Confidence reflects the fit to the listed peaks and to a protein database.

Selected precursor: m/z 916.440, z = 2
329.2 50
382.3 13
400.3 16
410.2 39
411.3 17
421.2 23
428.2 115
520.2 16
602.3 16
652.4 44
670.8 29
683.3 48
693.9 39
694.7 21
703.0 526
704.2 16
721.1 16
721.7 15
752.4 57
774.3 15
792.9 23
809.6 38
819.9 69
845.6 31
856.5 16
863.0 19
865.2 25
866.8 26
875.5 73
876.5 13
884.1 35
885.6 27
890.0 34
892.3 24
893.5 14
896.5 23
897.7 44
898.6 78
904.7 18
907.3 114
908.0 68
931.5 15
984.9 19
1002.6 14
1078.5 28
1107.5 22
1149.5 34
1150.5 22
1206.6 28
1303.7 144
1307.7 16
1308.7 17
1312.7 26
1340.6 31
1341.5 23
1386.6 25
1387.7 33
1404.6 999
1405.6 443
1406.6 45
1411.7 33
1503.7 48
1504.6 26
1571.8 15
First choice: QSLVPGTAM(ox)TFYVC(cam)NK
Match probability: 99%
Modified residues: oxidation on M9 and carbamidomethylation on C14
Formula: C80H126N20O25S2
Matched intensity: 65%
Neutral mass: 1830.865 Da
Cleavage: one end was not made by the enzyme
Fragment annotation:
| m/z | ion |
|---|---|
| 421.2 | y3 |
| 520.2 | y4 |
| 931.5 | y7 |
| 1078.5 | y8 |
| 1404.6 | y12 |
| 703.0 | y12(2+) |
| 1503.7 | y13 |
| 752.4 | y13(2+) |
| 329.2 | b3 |
| 428.2 | b4 |
| 1312.7 | b12 |
| 1411.7 | b13 |
| 1571.8 | b14 |
| 1386.6 | y12-H2O |
| 1387.7 | y12-NH3 |
| 410.2 | b4-H2O |
| 907.3 | precursor-H2O(2+) |
| 1405.6 | y12 13C |
| 1504.6 | y13 13C |

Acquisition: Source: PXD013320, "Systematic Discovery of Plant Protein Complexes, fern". Organism(s): Ceratopteris richardii. Native protein complexes of fern (Ceratopteris richardii) frond extract were separated by size exclusion chromatography to profile co-fractionating proteins. Runs are consecutive fractions of a single separation, with no treatment comparison. The sample: run type: fraction series; material: frond extract; extract: native extract, size exclusion chromatography. Digestion was done with trypsin. Source instrument: Orbitrap Fusion. MS2 resolution: low (0.5 m/z tolerance).